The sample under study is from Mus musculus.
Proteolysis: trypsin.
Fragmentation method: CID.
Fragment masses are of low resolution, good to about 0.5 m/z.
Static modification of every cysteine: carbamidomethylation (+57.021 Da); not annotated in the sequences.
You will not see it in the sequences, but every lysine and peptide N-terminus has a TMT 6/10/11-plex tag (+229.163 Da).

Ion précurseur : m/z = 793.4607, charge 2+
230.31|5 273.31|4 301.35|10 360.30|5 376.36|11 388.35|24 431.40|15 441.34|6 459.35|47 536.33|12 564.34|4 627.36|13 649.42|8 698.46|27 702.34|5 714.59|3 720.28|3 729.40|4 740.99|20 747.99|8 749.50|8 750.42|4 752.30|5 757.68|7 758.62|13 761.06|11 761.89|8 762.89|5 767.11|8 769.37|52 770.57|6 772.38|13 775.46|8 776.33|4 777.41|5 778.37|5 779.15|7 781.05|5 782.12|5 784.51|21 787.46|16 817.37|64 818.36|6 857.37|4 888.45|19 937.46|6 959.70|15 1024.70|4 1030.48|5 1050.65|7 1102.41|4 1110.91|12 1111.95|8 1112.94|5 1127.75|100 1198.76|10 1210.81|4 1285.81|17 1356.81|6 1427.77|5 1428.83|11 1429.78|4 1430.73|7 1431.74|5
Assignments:
- 376.36: y1 +K
- 536.33: y2 +C
- 649.42: y3 +L
- 817.37: y5 +PA
- 888.45: y6 +A
- 959.70: y7 +A
- 1127.75: y9 +PA
- 564.34: y9++
- 1198.76: y10 +A
- 1285.81: y11 +S
- 301.35: b1 +A
- 388.35: b2 +S
- 459.35: b3 +A
- 627.36: b5 +PA
- 698.46: b6 +A
- 769.37: b7 +A
- 937.46: b9 +PA
- 1050.65: b10 +L
- 1210.81: b11 +C
- 441.34: b3-H2O
- 273.31: a1
- 360.30: a2
- 431.40: a3
- 784.51: precursor-H2O++
- 818.36: y5 iso1
Peptide call: ASAPAAAPALCK
Chance of being right: 0.99
Modified residues: only the fixed ones
Theoretical neutral mass: 1584.9063 Da
Intensity explained: 65%
Bonds covered: 9 of 11
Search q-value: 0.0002
Organism: Mus musculus
Order not fixed by the main ion series: P4-A5, P8-A9